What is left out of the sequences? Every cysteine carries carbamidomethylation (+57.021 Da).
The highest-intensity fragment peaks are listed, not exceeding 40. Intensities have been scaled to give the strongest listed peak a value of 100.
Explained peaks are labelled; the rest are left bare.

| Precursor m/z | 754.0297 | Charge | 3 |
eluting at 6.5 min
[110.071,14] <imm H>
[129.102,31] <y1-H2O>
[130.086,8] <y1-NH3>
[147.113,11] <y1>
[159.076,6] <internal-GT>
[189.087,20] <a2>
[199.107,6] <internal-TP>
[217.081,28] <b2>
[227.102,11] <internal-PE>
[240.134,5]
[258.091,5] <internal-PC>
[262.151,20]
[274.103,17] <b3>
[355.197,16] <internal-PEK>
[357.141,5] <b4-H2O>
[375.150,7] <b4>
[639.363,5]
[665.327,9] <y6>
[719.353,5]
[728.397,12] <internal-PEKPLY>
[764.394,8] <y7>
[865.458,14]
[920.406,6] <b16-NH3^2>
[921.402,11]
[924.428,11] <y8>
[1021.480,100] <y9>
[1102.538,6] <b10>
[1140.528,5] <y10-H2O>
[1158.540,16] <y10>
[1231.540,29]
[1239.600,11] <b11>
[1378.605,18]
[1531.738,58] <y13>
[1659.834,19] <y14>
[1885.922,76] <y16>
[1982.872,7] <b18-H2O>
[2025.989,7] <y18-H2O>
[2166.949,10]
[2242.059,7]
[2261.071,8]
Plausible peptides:
1. SEGTPEKPLYHPCVCTGSIK [0.99]
Modified residues: only the fixed ones; Calculated monoisotopic mass: 2259.0664 Da; Matched intensity: 80%; Bonds covered: 11 of 19; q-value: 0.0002; Measured neutral mass: 2259.067 Da; Order not shown by the fragments: S1-E2, P5-E6, P8-Y10, C15-I19

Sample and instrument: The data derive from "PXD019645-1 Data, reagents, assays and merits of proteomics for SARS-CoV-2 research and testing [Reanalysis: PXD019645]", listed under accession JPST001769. Protease: trypsin. Instrument used: Orbitrap Fusion Lumos.